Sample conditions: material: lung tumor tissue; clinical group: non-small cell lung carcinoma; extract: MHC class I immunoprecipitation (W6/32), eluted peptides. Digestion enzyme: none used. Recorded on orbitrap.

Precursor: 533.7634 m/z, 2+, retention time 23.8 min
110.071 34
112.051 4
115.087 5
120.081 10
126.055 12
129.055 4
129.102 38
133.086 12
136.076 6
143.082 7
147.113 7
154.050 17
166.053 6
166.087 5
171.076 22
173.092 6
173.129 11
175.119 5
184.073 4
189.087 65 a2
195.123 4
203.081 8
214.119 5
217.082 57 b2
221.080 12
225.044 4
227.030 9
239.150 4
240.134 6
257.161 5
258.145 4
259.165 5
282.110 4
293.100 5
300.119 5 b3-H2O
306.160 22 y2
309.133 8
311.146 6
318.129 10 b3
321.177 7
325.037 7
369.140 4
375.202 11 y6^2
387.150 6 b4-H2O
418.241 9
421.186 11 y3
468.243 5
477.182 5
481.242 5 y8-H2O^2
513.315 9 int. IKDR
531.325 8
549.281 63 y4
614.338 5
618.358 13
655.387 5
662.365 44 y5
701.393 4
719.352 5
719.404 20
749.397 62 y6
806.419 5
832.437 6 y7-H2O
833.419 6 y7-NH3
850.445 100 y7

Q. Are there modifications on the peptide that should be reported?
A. No, nothing to report.

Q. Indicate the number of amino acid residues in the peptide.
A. Number of residues: 9.

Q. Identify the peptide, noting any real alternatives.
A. SETSIKDRM (confidence 0.99)

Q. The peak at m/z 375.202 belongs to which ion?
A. mz=375.202; ion=y6^2; description=the last 6 residues (SIKDRM), charge 2+

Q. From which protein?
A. LIM domain and actin-binding protein 1 (LIMA1, Q9UHB6), residues 263 to 271.

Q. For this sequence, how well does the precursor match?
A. Referenced to the computed m/z of 533.7635, the error is -0.2 ppm.